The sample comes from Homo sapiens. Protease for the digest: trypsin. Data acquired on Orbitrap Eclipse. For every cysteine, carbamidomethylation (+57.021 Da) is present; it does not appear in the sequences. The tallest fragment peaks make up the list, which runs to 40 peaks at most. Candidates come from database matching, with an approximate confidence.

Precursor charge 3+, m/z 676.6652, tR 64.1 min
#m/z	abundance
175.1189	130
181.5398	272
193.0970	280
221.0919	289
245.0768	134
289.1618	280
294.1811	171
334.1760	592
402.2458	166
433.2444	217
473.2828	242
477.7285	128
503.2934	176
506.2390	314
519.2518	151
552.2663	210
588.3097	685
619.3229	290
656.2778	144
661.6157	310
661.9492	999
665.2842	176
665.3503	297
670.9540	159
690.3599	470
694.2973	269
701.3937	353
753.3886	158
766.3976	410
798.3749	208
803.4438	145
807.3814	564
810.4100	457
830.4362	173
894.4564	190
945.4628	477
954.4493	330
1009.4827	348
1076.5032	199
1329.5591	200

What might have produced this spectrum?
GYLVTQDELDQTLEEFK, 99%

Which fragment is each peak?
m/z 193.10: a2
m/z 221.09: b2
m/z 294.18: y2
m/z 334.18: b3
m/z 433.24: b4
m/z 552.27: y4
m/z 665.35: y5
m/z 766.40: y6
m/z 798.37: y13++
m/z 894.46: y7
m/z 1009.48: y8

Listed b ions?
b2, b3 and b4.